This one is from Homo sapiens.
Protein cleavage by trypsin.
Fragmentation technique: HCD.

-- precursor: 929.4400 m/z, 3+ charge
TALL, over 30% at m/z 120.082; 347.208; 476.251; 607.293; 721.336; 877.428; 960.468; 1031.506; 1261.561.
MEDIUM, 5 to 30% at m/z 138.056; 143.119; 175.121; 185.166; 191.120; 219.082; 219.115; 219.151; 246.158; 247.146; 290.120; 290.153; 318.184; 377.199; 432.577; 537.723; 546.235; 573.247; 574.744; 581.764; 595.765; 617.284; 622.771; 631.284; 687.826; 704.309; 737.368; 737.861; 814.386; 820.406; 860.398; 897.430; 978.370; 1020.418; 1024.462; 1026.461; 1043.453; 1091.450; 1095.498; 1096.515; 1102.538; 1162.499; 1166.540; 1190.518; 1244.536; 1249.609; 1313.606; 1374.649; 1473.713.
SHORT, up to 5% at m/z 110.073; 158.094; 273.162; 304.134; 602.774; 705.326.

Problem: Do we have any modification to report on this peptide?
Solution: Yes, namely oxidation on M17.

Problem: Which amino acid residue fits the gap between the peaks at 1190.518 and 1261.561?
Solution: For a gap of 71.043, the match is alanine (A), with residue mass 71.037.

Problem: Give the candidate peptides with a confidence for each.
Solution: AVLDYHDDNFAIVFAAM(ox)GVNMETAR
Chance of being right: 99%

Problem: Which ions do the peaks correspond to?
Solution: imm H = 110.073, imm F = 120.082, a2 = 143.119, y1-NH3 = 158.094, y1 = 175.121, internal FA-CO = 191.120, internal AM(ox) = 219.082, internal FA = 219.115, internal VF-CO = 219.151, y2 = 246.158, internal VF = 247.146, internal AAM(ox) = 290.120, internal FAA = 290.153, internal M(ox)GV = 304.134, internal VFA = 318.184, y3 = 347.208, y4 = 476.251, b10²⁺ = 595.765, y5 = 607.293, b11-NH3²⁺ = 622.771, b11²⁺ = 631.284, b12²⁺ = 687.826, y6-NH3 = 704.309, y6 = 721.336, b13²⁺ = 737.368, b7 = 814.386, y7 = 820.406, y8-NH3 = 860.398, y8 = 877.428, y9-CH4SO = 960.468, y9 = 1024.462, y10-CH4SO = 1031.506, b9 = 1043.453, y10 = 1095.498, y11-CH4SO = 1102.538, y11 = 1166.540, b10 = 1190.518, b11-NH3 = 1244.536, y12-CH4SO = 1249.609, b11 = 1261.561, y12 = 1313.606, b12 = 1374.649, b13 = 1473.713

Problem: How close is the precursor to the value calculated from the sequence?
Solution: +5.1 ppm, based on a calculated m/z of 929.4353.

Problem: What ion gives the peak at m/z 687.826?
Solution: It is b12²⁺ at m/z 687.826: the first 12 residues (AVLDYHDDNFAI), charge 2+.